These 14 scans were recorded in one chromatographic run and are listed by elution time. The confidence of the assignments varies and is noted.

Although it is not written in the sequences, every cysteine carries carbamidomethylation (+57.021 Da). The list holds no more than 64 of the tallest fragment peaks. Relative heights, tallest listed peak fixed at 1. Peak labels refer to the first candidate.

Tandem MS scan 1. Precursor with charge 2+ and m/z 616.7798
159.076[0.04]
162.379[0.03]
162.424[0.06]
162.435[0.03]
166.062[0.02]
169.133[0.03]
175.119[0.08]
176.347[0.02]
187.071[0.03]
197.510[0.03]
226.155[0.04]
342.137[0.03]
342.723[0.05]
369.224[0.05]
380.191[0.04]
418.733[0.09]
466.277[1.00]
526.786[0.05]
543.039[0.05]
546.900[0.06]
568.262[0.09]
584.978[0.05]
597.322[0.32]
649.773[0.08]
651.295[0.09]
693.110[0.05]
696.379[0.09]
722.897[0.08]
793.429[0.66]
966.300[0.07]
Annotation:
175.119: y1
369.224: y3
466.277: y4
597.322: y5
696.379: y6
159.076: b2
342.137: b4-H3PO4
Peptide call: GTS[Phospho]NPVMPPPR
Confidence: 0.95
Error: +2.4 ppm
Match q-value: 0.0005
Measured neutral mass: 1231.545 Da

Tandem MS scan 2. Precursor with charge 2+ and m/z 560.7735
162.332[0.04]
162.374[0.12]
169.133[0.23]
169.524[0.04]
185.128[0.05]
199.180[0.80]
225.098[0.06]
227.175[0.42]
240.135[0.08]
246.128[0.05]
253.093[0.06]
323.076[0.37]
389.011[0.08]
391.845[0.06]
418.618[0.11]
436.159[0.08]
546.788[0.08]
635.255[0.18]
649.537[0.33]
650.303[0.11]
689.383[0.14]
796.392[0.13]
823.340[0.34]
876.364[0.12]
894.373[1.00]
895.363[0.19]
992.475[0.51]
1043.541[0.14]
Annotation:
323.076: y2
436.159: y3
635.255: y5
823.340: y7
894.373: y8
227.175: b2
225.098: y2-H3PO4
796.392: y8-H3PO4
876.364: y8-H2O
199.180: a2
185.128: LA internal
Peptide call: LLASTAQIHS[Phospho]
Confidence: 0.99
Error: -0.1 ppm
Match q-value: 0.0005
Measured neutral mass: 1119.532 Da

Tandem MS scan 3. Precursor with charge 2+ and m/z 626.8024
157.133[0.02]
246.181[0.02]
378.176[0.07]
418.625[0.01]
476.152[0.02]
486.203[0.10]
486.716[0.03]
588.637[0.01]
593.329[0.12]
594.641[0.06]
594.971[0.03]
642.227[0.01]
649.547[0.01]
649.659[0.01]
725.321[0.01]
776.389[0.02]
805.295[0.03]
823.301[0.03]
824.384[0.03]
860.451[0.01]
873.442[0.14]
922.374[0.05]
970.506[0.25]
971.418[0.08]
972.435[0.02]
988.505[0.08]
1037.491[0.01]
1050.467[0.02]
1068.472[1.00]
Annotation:
246.181: y2
593.329: y5
971.418: y9
1068.472: y10
776.389: y8-H3PO4
873.442: y9-H3PO4
970.506: y10-H3PO4
1050.467: y10-H2O
157.133: a2
476.152: PPGGS[Phospho] internal
Peptide call: LAPPGGS[Phospho]PSYVK
Confidence: 0.90
Error: +0.2 ppm
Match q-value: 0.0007
Measured neutral mass: 1251.590 Da

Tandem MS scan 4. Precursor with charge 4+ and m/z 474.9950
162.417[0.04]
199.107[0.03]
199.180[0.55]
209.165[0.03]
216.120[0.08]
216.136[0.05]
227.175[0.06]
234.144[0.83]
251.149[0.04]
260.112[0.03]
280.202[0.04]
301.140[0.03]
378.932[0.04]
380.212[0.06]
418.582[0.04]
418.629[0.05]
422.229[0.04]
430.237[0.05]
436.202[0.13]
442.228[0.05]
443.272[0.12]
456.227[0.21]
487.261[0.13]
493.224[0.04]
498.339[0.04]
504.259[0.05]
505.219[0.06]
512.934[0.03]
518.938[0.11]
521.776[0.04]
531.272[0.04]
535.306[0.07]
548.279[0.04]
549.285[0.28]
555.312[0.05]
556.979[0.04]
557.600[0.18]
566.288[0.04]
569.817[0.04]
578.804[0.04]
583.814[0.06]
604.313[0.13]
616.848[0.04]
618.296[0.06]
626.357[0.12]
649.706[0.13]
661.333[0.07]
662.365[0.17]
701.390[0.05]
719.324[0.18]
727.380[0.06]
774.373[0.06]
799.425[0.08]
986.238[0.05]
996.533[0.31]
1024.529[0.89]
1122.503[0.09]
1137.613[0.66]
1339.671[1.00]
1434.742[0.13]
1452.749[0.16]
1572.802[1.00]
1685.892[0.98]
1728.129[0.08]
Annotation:
234.144: y2
436.202: y4
549.285: y5
662.365: y6
799.425: y7
557.600: y14+++
227.175: b2
618.296: b10++
216.136: y2-H2O
1572.802: y14-H3PO4
1685.892: y15-H3PO4
209.165: b2-H2O
443.272: b8-H3PO4++
1137.613: b10-H3PO4
199.180: a2
251.149: HL internal
Peptide call: LLGTRKS[Phospho]FDHLISDSK
Confidence: 0.70
Other contenders: LLGT[Phospho]RKSFDHLISDSK, probability 0.30
The site of the modification is ambiguous.
Measured neutral mass: 1895.951 Da

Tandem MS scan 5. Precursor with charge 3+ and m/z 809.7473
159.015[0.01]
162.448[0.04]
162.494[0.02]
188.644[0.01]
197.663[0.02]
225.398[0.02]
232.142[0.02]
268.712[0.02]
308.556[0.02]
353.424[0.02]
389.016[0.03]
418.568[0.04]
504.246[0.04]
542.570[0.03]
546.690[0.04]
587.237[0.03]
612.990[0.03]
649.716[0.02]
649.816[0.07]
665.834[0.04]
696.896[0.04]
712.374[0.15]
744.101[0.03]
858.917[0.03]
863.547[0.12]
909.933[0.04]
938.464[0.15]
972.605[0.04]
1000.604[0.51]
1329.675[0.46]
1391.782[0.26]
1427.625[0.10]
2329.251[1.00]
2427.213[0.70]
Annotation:
712.374: y7
938.464: y9
1427.625: y14
863.547: b8
1000.604: b9
504.246: y10-H3PO4++
1391.782: b14-H3PO4
972.605: a9
2427.213: precursor
Peptide call: RIINLGPVHPGPAS[Phospho]PEPQPSGAR
Confidence: 0.60
Other contenders: other, probability 0.40
Measured neutral mass: 2426.220 Da

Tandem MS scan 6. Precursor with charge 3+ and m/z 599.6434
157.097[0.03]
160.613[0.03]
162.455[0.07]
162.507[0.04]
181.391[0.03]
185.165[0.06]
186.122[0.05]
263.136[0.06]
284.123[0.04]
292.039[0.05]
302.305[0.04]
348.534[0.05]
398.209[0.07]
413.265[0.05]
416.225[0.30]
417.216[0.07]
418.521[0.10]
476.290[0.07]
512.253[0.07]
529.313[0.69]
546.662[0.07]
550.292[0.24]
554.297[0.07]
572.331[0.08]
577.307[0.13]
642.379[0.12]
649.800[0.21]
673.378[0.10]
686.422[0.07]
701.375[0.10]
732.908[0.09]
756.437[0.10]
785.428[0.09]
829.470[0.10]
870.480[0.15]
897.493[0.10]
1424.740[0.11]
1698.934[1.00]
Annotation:
416.225: y4
529.313: y5
756.437: y7
870.480: y8
186.122: b3++
701.375: b6-H3PO4
829.470: b7-H3PO4
Peptide call: TRLNS[Phospho]FKNNLLGSPR
Confidence: 0.55
Other contenders: T[Phospho]RLNSFKNNLLGSPR, probability 0.45
The site of the modification is ambiguous.
Measured neutral mass: 1795.908 Da

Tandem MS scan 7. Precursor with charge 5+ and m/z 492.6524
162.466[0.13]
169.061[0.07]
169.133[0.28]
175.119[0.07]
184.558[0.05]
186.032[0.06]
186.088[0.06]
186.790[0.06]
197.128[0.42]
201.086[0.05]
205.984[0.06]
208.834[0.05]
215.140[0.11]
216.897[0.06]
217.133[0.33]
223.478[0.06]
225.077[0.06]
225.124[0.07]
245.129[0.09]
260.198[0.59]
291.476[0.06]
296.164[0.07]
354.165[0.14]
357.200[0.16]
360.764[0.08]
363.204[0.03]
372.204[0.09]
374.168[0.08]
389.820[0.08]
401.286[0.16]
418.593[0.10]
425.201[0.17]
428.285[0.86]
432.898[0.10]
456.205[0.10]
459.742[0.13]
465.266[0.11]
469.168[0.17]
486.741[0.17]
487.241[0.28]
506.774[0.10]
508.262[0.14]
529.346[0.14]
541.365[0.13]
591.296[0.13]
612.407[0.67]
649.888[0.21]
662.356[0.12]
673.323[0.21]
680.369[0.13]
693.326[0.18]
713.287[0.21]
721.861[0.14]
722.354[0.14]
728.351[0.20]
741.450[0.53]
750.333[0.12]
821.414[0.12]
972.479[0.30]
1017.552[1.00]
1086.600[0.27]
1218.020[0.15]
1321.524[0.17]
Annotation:
260.198: y2
591.296: y5
728.351: y6
972.479: y8
486.741: y8++
673.323: y11++
721.861: y12++
186.088: b2
693.326: b7
821.414: b8
459.742: b9++
1017.552: b10
372.204: b11+++
487.241: y4-NH3
169.061: b2-NH3
374.168: PFE internal
469.168: HSED internal
713.287: PFHSED internal
Peptide call: GQGHAEIKPVPPFEPFHSEDLK
Confidence: 0.90
Error: -1.0 ppm
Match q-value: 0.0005
Measured neutral mass: 2458.226 Da

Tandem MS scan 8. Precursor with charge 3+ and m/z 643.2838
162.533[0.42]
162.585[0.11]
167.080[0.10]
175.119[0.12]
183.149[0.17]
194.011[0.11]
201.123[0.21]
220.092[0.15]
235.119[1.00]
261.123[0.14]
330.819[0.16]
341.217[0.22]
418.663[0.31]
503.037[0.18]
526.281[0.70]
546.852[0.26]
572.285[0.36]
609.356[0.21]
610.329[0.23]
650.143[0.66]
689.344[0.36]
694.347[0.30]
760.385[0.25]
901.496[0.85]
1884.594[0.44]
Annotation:
175.119: y1
526.281: y4
689.344: y5
760.385: y6
610.329: b6
Peptide call: LKGSHSS[Phospho]FEDAYFFGR
Confidence: 0.55
Other contenders: LKGS[Phospho]HSSFEDAYFFGR, probability 0.20; LKGSHS[Phospho]SFEDAYFFGR, probability 0.10
The site of the modification is ambiguous.
Measured neutral mass: 1926.830 Da

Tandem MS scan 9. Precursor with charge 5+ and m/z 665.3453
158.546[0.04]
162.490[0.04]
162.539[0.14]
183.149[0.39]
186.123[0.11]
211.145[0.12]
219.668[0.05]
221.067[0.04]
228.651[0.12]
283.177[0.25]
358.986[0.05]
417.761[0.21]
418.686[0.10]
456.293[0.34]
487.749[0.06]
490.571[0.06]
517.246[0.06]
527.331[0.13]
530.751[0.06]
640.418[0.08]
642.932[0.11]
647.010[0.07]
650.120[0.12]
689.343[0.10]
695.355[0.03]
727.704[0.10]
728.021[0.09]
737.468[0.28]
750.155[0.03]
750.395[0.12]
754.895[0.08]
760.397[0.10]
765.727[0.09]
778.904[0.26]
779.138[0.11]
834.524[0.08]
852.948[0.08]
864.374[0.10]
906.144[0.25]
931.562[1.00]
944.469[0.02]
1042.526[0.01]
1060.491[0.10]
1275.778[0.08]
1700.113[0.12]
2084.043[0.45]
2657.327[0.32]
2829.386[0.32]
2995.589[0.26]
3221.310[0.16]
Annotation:
456.293: y4
228.651: y4++
527.331: y5
640.418: y6
737.468: y7
834.524: y8
417.761: y8++
931.562: y9
754.895: y14++
211.145: b2
183.149: a2
283.177: PGK internal
Peptide call: LPPGKPSAGDVNRPFSPPVHSSS[Phospho]PPPLAPLAR
Confidence: 0.35
Other contenders: LPPGKPSAGDVNRPFS[Phospho]PPVHSSSPPPLAPLAR, probability 0.20; LPPGKPSAGDVNRPFSPPVHS[Phospho]SSPPPLAPLAR, probability 0.15; LPPGKPSAGDVNRPFSPPVHSS[Phospho]SPPPLAPLAR, probability 0.10; other, probability 0.20
The site of the modification is ambiguous.
Measured neutral mass: 3321.690 Da

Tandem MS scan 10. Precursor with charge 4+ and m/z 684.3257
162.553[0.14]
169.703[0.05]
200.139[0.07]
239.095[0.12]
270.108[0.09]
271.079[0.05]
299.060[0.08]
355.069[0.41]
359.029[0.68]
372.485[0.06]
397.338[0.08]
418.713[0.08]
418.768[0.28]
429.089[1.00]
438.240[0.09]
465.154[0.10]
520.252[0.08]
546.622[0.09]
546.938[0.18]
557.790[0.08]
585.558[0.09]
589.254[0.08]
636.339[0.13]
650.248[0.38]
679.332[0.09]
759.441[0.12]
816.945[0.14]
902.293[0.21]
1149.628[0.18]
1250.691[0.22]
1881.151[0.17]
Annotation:
1149.628: y9
1250.691: y10
759.441: y13++
816.945: y14++
200.139: b2
902.293: b8
Peptide call: AKS[Phospho]MDSSDLSDGPITLQEYLEVKK
Confidence: 0.40
Other contenders: AKSMDS[Phospho]SDLSDGPITLQEYLEVKK, probability 0.30; AKSMDSS[Phospho]DLSDGPITLQEYLEVKK, probability 0.15
The site of the modification is ambiguous.
Measured neutral mass: 2733.274 Da

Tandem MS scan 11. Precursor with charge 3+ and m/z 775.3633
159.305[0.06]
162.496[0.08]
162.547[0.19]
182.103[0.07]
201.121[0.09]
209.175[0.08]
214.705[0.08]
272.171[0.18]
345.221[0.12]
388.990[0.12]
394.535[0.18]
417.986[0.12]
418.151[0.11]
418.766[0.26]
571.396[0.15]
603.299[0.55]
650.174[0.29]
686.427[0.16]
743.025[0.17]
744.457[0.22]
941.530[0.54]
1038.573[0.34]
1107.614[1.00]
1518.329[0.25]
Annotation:
345.221: y3
571.396: y5
686.427: y6
941.530: y9
603.299: y11++
418.151: b5
1107.614: y11-H3PO4
Peptide call: GDSSAIAGSNASTPS[Phospho]PSADLLGLR
Confidence: 0.90
Error: -0.5 ppm
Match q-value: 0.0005
Measured neutral mass: 2323.068 Da

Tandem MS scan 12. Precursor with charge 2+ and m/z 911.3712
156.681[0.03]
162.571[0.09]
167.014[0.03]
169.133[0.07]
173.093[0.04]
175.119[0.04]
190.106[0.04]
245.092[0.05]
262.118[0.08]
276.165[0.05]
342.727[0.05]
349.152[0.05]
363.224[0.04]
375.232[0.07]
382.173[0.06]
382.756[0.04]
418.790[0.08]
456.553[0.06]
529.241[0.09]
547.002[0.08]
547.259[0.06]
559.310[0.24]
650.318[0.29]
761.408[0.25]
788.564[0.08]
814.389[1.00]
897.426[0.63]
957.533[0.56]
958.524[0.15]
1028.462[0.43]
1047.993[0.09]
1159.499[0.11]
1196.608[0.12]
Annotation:
175.119: y1
276.165: y2
375.232: y3
814.389: y6
173.093: b2
897.426: y7-H3PO4
1028.462: y8-H3PO4
1159.499: y9-H3PO4
547.259: b6-H2O
Peptide call: TAGTSFMMT[Phospho]PY[Phospho]VVTR
Confidence: 0.98
Error: -0.1 ppm
Measured neutral mass: 1820.728 Da

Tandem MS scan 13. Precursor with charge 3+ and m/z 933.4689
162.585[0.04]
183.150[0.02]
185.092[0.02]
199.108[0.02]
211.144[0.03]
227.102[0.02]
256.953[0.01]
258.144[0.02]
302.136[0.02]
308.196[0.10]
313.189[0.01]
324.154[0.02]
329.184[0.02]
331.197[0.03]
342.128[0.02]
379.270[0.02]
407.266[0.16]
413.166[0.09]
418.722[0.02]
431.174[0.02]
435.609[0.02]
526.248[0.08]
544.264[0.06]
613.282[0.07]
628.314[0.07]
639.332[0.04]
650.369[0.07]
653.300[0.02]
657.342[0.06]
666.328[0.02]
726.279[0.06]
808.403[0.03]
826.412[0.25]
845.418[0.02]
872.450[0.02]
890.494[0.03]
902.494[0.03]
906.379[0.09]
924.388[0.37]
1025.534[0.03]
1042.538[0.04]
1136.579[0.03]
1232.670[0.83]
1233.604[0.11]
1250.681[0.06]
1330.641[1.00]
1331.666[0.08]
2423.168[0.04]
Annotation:
331.197: y3
726.279: y6
924.388: y8
1233.604: y11
1330.641: y12
431.174: b4
544.264: b5
657.342: b6
872.450: b8
1042.538: b10
313.189: y3-H2O
628.314: y6-H3PO4
826.412: y8-H3PO4
906.379: y8-H2O
1232.670: y12-H3PO4
342.128: b3-H2O
413.166: b4-H2O
526.248: b5-H2O
639.332: b6-H2O
183.150: PL-CO internal
185.092: SP internal
199.108: PT internal
211.144: PL internal
227.102: PE internal
258.144: SIG internal
302.136: TEA internal
308.196: PPL internal
324.154: PEP internal
407.266: PPLV internal
Peptide call: ETEALLQSIGISPEPPLVPTPMS[Phospho]PSK
Confidence: 0.90
Error: -0.4 ppm
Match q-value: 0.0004
Measured neutral mass: 2797.385 Da

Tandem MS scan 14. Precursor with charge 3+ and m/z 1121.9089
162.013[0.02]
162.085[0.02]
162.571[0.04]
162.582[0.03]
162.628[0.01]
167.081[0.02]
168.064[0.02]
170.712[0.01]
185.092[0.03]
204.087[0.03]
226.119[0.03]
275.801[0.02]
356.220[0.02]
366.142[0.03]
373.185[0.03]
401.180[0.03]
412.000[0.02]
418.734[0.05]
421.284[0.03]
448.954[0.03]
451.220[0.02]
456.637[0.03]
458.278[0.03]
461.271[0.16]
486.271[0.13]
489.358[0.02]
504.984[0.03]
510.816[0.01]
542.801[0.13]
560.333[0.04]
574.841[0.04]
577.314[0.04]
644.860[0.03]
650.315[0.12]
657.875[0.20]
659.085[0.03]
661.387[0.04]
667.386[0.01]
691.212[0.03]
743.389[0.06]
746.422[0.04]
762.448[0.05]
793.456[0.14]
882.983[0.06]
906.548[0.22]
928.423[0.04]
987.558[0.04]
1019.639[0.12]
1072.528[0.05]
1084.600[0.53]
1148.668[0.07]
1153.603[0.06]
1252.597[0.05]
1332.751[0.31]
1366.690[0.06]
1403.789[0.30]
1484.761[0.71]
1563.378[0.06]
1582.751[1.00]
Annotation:
461.271: y4
560.333: y5
661.387: y6
762.448: y7
987.558: y9
1084.600: y10
542.801: y10++
1582.751: y14
486.271: b4
793.456: b7
906.548: b8
1019.639: b9
1148.668: b10
1153.603: y11-H3PO4
577.314: y11-H3PO4++
1484.761: y14-H3PO4
1332.751: b12-H2O
1403.789: b13-H2O
458.278: a4
167.081: PS-H2O internal
185.092: PS internal
226.119: PQ internal
356.220: ILE internal
373.185: PQF internal
421.284: PPLI internal
Peptide call: LPQFPPLILETTASATTPSFS[Phospho]PPQTTVTNVK
Confidence: 0.90
Error: -0.1 ppm
Measured neutral mass: 3362.705 Da

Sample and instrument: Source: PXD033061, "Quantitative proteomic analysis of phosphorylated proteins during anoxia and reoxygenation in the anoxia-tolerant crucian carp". Organism: Carassius carassius. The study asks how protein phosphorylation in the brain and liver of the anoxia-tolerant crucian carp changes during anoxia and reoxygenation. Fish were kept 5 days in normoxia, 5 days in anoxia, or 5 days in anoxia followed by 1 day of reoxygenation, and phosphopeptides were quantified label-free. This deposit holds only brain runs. The sample: material: brain; extract: phosphopeptides (TiO2 enrichment). Peptides were produced with trypsin as the protease. MS used: Q Exactive.